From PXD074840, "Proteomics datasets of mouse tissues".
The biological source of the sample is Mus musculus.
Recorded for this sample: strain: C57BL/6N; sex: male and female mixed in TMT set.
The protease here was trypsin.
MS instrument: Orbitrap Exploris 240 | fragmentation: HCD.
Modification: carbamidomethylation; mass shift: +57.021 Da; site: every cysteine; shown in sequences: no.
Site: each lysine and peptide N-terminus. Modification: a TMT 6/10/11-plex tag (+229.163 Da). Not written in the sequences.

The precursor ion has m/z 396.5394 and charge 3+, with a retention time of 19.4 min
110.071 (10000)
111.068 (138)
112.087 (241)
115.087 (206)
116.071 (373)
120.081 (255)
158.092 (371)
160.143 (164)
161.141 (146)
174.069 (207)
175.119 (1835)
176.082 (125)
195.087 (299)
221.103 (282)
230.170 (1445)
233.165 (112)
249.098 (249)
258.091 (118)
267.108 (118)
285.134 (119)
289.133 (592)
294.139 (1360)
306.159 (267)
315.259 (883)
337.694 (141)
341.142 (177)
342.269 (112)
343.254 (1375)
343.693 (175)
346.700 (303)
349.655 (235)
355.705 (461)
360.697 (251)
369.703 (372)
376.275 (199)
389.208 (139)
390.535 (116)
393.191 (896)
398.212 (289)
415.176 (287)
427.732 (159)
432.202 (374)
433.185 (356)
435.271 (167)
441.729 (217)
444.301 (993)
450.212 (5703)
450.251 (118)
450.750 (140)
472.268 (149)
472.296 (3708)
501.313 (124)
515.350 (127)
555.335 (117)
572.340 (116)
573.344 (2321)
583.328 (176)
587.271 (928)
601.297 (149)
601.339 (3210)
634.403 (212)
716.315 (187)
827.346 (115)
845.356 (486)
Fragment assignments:
175.12 y1 +R
306.16 y2 +M
393.19 y3 +S
450.21 y4 +G
587.27 y5 +H
294.14 y5++
716.32 y6 +E
845.36 y7 +E
343.25 b1 +I
472.30 b2 +E
601.34 b3 +E
369.70 b4++ +H
398.21 b5++ +G
441.73 b6++ +S
158.09 y1-NH3
289.13 y2-NH3
432.20 y4-H2O
433.19 y4-NH3
285.13 y5-H2O++
349.66 y6-H2O++
827.35 y7-H2O
583.33 b3-H2O
360.70 b4-H2O++
389.21 b5-H2O++
315.26 a1
444.30 a2
573.34 a3
390.54 precursor-H2O+++
195.09 HG internal
249.10 EH-H2O internal
267.11 EH internal
110.07 imm(H)
112.09 imm(R-NH3)
230.17 whole tag
Proposed sequence: IEEHGSMR
Confidence: 0.99
Mods: only the fixed ones
Theoretical neutral mass: 1186.5967 Da
Precursor neutral mass: 1186.596 Da
Order not shown by the fragments: none